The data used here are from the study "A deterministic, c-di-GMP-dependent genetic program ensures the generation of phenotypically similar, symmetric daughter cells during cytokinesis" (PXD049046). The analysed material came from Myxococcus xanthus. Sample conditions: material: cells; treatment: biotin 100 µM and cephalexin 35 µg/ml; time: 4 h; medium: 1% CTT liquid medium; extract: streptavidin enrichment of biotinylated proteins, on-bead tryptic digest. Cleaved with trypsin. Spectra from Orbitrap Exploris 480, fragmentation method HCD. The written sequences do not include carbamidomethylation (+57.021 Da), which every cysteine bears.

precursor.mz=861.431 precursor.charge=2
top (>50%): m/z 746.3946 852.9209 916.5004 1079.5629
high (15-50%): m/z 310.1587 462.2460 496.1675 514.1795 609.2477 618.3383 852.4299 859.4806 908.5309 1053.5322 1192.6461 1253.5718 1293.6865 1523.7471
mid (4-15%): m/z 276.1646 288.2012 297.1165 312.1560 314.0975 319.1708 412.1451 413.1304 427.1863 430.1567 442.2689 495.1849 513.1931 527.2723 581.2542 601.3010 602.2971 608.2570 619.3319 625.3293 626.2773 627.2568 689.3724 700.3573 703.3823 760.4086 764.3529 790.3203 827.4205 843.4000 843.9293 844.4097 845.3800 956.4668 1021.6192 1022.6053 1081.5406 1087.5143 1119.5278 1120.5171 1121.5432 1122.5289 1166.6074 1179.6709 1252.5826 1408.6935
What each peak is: [(276.1646, "y2 +TR"), (462.2460, "y3 +W"), (618.3383, "y5 +GV"), (689.3724, "y6 +A"), (746.3946, "y7 +G"), (859.4806, "y8 +L"), (916.5004, "y9 +G"), (1079.5629, "y10 +Y"), (1192.6461, "y11 +L"), (1293.6865, "y12 +T"), (297.1165, "b3-NH3"), (412.1451, "b4-NH3"), (513.1931, "b5-NH3"), (626.2773, "b6-NH3"), (845.3800, "b8-H2O"), (1087.5143, "b11-NH3"), (852.4299, "p-H2O^2"), (852.9209, "p-NH3^2")]
Call: QANDTLYGLGAGVWTR (confidence 0.99)
Chemical formula: C76H116N22O24
Calculated mass: 1720.8533 Da
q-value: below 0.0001
Precursor neutral mass: 1720.847 Da
Order taken from the database: Q1-D4, G12-V13, T15-R16